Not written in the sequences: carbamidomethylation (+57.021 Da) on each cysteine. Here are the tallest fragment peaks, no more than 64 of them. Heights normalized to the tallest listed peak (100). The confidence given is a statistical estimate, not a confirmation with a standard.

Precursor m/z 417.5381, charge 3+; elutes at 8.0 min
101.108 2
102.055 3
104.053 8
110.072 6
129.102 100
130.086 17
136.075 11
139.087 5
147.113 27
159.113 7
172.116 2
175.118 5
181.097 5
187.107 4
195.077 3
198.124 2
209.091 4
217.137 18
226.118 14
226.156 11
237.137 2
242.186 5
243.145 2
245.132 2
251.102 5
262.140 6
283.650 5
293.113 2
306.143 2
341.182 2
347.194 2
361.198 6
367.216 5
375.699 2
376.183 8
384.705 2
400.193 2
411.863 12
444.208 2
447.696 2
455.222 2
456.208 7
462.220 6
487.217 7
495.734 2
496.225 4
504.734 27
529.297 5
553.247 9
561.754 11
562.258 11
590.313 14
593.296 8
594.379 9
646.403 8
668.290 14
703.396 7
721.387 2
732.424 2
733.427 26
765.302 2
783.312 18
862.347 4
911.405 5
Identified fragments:
147.113: y1 +K
262.140: y2 +D
376.183: y3 +N
668.290: y5 +YE
783.312: y6 +D
911.405: y7 +K
456.208: y7(2+)
504.734: y8(2+) +P
561.754: y9(2+) +N
243.145: b2 +KN
129.102: y1-18
130.086: y1-17
487.217: y4-18
765.302: y6-18
447.696: y7-17(2+)
495.734: y8-18(2+)
496.225: y8-17(2+)
553.247: y9-17(2+)
226.118: b2-17
283.650: b5-17(2+)
101.108: a1
411.863: precursor-17(3+)
341.182: PKD internal
455.222: NPKD internal
102.055: E immonium
136.075: Y immonium
562.258: y9(2+) 13C
Proposed sequence: KNPKDYENDK (99%)
Modified residues: none; Molecular formula: C53H83N15O20; Theoretical neutral mass: 1249.5939 Da; Precursor mass error: -1.1 ppm; Intensity explained: 61%; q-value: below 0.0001; Source protein: Cytochrome b-c1 complex subunit 8 (100117657, A0A7M7QVW5); Residues: 74-83; Organism: Nasonia vitripennis
Looks chimeric with: MIKDAEK/2 at m/z 417.72, with b2 245.132, y3 347.194, y4 462.220, y5 590.313, y6 703.396

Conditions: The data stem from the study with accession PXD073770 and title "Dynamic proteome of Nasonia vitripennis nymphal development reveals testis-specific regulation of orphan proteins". Source species: Nasonia vitripennis. The digesting enzyme was trypsin. The experiment used Q Exactive HF as its mass spectrometer.